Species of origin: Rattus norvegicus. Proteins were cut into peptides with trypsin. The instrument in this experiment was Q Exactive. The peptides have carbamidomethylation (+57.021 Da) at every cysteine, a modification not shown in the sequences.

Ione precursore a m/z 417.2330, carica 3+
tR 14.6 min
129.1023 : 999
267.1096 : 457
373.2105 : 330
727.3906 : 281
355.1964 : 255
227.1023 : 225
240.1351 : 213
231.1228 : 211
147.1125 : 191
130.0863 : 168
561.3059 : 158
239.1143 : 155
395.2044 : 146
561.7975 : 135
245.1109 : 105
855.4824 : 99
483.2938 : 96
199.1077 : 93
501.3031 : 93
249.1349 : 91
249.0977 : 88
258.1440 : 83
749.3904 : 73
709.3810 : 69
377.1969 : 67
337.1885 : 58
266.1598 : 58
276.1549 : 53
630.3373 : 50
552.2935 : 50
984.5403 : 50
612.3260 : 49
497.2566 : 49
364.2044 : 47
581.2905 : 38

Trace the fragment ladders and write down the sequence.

For the precursor at m/z 417.2330 in charge state 3+, the neutral mass is 1248.677 Da.

y series, read from the C-terminus, beginning at water plus a proton (19.018):
y1 147.1125: +128.0947 = K
y2 276.1549: +129.0424 = E
y3 373.2105: +97.0556 = P
y4 501.3031: +128.0926 = K
y5 630.3373: +129.0342 = E
y6 727.3906: +97.0533 = P
y7 855.4824: +128.0918 = K
y8 984.5403: +129.0579 = E
Last y ion to whole peptide (MH+): 265.14 = a gap that could be H + K

The b series goes from the N-terminus, and its starting value is a proton (1.007):
b2 266.1598: +265.1525 = a gap that could be H + K
b3 395.2044: +129.0446 = E
b? 749.3904: +354.1860 = a gap, not read here

Result: [265.1525]EKPEKPEK, incomplete where a mass is shown.

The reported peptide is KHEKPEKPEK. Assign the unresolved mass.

The gap of 265.1525 is KH, calculated 265.154.
Whole peptide: calculated 1248.683 Da, measured 1248.677.

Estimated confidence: 0.99
Fragment assignments: 129.10 = y1-H2O, 130.09 = y1-NH3, 147.11 = y1, 199.11 = int(PE-CO), 227.10 = int(PE), 239.11 = int(HE-CO), 249.10 = int(HE-H2O), 249.13 = b2-NH3, 258.14 = y2-H2O, 266.16 = b2, 267.11 = int(HE), 276.15 = y2, 355.20 = y3-H2O, 364.20 = y6^2, 373.21 = y3, 377.20 = b3-H2O, 395.20 = b3, 483.29 = y4-H2O, 501.30 = y4, 552.29 = b9^2, 561.31 = y9^2, 581.29 = int(PEKPE), 612.33 = y5-H2O, 630.34 = y5, 709.38 = y6-H2O, 727.39 = y6, 749.39 = b6, 855.48 = y7, 984.54 = y8